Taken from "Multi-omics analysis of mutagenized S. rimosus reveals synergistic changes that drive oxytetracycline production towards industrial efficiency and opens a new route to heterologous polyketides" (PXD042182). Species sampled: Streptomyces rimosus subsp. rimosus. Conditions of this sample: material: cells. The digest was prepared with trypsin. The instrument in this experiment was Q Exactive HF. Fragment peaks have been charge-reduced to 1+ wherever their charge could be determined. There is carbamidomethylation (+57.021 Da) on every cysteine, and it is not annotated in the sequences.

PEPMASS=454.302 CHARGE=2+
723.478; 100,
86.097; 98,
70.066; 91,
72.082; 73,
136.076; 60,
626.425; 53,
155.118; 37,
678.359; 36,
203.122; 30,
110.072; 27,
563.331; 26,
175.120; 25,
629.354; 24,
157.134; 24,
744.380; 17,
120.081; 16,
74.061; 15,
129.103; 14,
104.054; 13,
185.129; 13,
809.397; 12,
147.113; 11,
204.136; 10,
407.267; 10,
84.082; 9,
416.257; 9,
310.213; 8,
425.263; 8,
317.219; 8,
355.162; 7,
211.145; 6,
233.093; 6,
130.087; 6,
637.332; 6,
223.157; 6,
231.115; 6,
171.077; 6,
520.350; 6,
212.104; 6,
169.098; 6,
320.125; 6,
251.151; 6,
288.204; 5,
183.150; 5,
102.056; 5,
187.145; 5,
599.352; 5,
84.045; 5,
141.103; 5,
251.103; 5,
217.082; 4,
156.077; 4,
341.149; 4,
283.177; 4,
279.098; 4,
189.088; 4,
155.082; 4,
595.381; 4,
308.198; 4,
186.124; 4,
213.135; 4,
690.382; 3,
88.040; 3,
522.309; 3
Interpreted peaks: y1 147.113, y2 204.136, y3 317.219, y6 626.425, y7 723.478, b2 185.129, y1-H2O 129.103, y1-NH3 130.087, y2-H2O 186.124, a2 157.134, internal AP-CO 141.103, internal AP 169.098, internal PL-CO 183.150, internal PL 211.145, internal PPL 308.198, internal PLV 310.213, internal PPLV 407.267, internal PPLVI 520.350, P immonium 70.066, V immonium 72.082, K-NH3 immonium 84.082, L/I immonium 86.097
Potential peptides:
#1 LAPPLVIGK (prob. 95%)
Explained intensity: 54%
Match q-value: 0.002
Protein match: ornithine aminotransferase (rocD, A0ABY3Z187)
Residues: 380-388
Species: Streptomyces rimosus
Order not shown by the fragments: L1-A2, P4-V6